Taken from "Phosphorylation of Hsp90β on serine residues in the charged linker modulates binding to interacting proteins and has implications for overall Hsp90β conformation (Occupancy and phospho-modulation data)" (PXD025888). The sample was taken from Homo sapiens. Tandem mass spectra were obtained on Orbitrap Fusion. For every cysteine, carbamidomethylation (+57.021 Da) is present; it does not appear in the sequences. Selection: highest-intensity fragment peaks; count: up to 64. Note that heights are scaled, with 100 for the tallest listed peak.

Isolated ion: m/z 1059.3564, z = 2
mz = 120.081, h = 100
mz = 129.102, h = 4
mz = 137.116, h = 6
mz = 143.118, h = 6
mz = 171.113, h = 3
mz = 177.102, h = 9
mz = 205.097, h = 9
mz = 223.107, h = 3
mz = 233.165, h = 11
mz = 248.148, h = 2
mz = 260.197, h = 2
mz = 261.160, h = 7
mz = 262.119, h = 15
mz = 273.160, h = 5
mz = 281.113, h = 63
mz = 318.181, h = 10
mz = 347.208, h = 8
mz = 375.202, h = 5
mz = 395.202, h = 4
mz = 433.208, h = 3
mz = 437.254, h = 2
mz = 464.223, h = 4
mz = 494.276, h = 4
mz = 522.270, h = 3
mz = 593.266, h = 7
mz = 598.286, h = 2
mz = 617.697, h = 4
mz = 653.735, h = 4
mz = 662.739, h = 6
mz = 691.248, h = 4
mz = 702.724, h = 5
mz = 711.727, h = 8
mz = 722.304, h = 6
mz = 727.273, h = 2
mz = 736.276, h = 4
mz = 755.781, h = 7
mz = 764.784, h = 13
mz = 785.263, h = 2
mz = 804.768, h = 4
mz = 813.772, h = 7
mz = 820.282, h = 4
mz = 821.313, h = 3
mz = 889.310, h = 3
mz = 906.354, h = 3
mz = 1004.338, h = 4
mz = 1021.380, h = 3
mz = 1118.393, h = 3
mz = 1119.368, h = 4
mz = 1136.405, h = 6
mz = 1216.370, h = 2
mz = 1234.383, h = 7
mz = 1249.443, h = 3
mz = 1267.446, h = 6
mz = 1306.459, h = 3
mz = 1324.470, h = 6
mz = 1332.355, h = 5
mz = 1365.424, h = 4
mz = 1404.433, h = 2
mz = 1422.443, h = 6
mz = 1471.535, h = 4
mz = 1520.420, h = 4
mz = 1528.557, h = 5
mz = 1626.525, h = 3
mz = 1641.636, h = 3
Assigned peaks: F immonium 120.08, int GL-28 143.12, int GL 171.11, int GF-28 177.10, int GF 205.10, int LF-28 233.17, b2-18 248.15, int LF 261.16, int GFG 262.12, y2 281.11, int FGL 318.18, int GFGL 375.20, b3 395.20, y4-18 433.21, b4-98 464.22, b5-98 593.27, y5 598.29, b10-98^2 617.70, b5 691.25, b12-98^2 711.73, b6-98 722.30, b13-98^2 785.26, b14-98^2 813.77, b6 820.28, b7-98 889.31, b8-98 1004.34, b9-98 1119.37, b10-98 1234.38, b10 1332.36, b11-98 1365.42, b12-98 1422.44, b12 1520.42, b14-98 1626.53
Top candidate: K(+8.01)EES(+79.97)EES(+79.97)DDDMGFGLFD
P(correct): 99%
Modified residues: a heavy SILAC label on K1, phosphorylation on S4 and phosphorylation on S7
Formula: C75[13C]6H118N16[15N]2O42P2S
Monoisotopic mass: 2116.6989 Da
Precursor error: -0.3 ppm
Neutral mass: 2116.698 Da
Order not shown by the fragments: K1-E3, S4-E5, S7-D10, M11-G12, F13-L15, F16-D17